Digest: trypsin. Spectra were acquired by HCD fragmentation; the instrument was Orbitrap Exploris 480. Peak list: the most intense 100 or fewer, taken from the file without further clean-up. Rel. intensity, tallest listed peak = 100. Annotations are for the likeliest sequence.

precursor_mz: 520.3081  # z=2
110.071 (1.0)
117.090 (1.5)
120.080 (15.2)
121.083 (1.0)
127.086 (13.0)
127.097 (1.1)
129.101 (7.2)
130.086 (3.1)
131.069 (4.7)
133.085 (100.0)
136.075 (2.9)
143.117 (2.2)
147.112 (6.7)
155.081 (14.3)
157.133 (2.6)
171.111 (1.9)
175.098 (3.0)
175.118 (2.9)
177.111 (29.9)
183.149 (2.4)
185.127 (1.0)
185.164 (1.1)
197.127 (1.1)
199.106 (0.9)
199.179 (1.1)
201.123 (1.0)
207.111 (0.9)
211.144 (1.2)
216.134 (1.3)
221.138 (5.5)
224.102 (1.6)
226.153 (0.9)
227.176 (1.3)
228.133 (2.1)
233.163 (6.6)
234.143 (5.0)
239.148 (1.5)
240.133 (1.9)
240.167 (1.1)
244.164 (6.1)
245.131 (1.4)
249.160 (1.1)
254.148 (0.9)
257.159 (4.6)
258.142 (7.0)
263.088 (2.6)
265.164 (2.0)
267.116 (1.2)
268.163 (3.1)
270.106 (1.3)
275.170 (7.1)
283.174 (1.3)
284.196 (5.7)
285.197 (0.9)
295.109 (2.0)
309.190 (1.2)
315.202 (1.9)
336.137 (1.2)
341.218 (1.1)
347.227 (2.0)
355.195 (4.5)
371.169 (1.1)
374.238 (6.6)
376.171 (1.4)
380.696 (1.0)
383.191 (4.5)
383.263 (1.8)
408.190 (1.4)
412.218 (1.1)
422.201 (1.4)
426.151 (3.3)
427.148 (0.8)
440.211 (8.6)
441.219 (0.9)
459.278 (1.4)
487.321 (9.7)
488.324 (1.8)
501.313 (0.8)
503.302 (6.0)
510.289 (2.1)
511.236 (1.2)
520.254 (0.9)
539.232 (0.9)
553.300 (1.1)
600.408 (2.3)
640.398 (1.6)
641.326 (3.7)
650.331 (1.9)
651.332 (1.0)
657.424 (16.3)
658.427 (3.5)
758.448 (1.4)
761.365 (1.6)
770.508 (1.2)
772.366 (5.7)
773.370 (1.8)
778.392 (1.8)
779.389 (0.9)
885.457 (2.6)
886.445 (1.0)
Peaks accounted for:
147.11 → y(1)
275.17 → y(2)
374.24 → y(3)
487.32 → y(4)
600.41 → y(5)
657.42 → y(6)
770.51 → y(7)
270.11 → b(3)
383.19 → b(4)
440.21 → b(5)
553.30 → b(6)
129.10 → y(1)-18
130.09 → y(1)-17
257.16 → y(2)-18
258.14 → y(2)-17
640.40 → y(6)-17
422.20 → b(5)-18
355.20 → a(4)
412.22 → a(5)
441.22 → b(5) M+1
488.32 → y(4) M+1
658.43 → y(6) M+1
Candidate peptides:
1) [-18.0106]-ESALGILVQK (likely)
Precursor neutral mass: 1038.602 Da